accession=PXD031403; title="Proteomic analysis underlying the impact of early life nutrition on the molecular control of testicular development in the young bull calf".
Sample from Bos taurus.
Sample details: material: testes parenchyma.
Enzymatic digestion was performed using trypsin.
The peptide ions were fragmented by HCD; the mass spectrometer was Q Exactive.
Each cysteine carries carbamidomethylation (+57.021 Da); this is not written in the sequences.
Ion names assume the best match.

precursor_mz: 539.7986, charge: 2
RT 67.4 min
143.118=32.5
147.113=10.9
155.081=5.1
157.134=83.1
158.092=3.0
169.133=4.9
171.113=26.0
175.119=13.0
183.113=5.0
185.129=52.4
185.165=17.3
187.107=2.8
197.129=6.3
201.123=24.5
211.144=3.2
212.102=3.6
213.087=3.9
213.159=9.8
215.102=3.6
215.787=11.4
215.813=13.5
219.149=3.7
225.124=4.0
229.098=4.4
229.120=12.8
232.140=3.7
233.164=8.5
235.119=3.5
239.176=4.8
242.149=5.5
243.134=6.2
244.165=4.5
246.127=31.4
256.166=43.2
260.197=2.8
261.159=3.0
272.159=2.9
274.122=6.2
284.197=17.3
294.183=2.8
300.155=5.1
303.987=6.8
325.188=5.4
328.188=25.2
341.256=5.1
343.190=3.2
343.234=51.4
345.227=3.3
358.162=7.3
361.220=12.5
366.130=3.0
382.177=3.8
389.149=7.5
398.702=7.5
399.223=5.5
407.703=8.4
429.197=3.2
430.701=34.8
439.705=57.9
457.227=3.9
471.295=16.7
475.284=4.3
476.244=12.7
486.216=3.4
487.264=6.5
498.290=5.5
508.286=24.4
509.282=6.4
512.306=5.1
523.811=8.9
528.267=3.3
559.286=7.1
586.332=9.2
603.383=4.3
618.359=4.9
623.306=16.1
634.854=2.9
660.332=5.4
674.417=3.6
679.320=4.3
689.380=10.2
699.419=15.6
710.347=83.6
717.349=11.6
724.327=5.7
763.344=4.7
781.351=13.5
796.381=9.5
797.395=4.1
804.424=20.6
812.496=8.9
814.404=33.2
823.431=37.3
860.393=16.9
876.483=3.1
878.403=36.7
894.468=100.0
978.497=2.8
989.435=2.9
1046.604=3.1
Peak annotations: {"175.119": "y1 +R", "232.140": "y2 +G", "345.227": "y3 +I", "508.286": "y4 +Y", "710.347": "y6 +SD", "823.431": "y7 +I", "894.468": "y8 +A", "185.129": "b2 +AI", "256.166": "b3 +A", "158.092": "y1-NH3", "157.134": "a2", "272.159": "internal AIS", "366.130": "internal SDY"}
Possible sequences: {"AIAISDYIGR": "firm, 99%"}
Precursor mass error: +0.7 ppm | Intensity explained: 34% | Cleavages seen: 7 of 9 | Protein: Uncharacterized protein (IFI16, A0A3Q1MUY5) | Location: 325-334 | Organism: Bos taurus
Likely also present: LQMEAPHIIVGTPGR, 3+, precursor 540.30. Ions: b2 242.149, y5 487.264, y6 586.332, y7 699.419, y8 812.496, y10 1046.604